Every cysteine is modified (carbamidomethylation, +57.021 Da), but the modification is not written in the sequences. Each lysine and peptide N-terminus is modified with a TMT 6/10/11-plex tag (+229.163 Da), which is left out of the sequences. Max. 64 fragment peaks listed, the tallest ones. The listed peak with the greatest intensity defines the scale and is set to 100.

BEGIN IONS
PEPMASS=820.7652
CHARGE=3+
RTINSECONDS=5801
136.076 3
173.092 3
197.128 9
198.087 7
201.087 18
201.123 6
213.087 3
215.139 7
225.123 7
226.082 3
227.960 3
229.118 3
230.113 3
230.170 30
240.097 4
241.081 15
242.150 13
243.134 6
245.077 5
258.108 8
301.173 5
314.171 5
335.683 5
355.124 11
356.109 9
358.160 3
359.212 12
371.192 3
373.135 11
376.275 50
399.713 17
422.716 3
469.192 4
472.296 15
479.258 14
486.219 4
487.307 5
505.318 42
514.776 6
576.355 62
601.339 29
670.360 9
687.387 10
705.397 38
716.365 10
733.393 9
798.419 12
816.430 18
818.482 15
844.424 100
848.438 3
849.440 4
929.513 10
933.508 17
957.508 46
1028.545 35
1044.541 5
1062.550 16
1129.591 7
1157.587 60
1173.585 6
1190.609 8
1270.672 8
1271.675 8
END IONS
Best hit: ELES(fo)QLAEIQEDLEAEK
Chance of being right: 85%
PTMs: formylation on S4
Formula: C100[13C]8H176N22[15N]2O40
Calculated monoisotopic mass: 2459.2685 Da
Precursor mass error: +2.2 ppm
Intensity explained: 84%
Assigned peaks: {"int. AE-CO": 173.092, "int. AE": 201.087, "int. DL-CO": 201.123, "int. LE-CO": 215.139, "int. LE-H2O": 225.123, "int. DL": 229.118, "int. QE-CO": 230.113, "whole tag": 230.170, "int. QE-H2O": 240.097, "int. QL": 242.150, "int. LE": 243.134, "int. ES(fo)": 245.077, "int. QE": 258.108, "int. LAE": 314.171, "int. ES(fo)Q-H2O": 355.124, "int. LES(fo)": 358.160, "b1": 359.212, "int. EIQ": 371.192, "int. ES(fo)Q": 373.135, "y1": 376.275, "b2": 472.296, "int. LES(fo)Q": 486.219, "y2-H2O": 487.307, "y2": 505.318, "y3": 576.355, "b3": 601.339, "y4-H2O": 687.387, "y4": 705.397, "b4": 716.365, "a5": 816.430, "y5": 818.482, "b5": 844.424, "a6": 929.513, "y6": 933.508, "b6": 957.508, "b7": 1028.545, "y7-H2O": 1044.541, "y7": 1062.550, "a8": 1129.591, "b8": 1157.587, "y8-NH3": 1173.585, "y8": 1190.609, "b9": 1270.672, "b9 M+1": 1271.675}

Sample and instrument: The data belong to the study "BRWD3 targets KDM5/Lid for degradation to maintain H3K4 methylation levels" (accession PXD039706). Sample from Drosophila melanogaster. The sample: material: embryos; time: 18-24 h after egg laying; extract: anti-HA immunoprecipitation; mixed conditions: BRWD3-HA IP and Oregon-R control IP, 3 replicates each. Digestion was done with trypsin. Fragmentation was carried out by HCD, with Orbitrap Fusion as the instrument.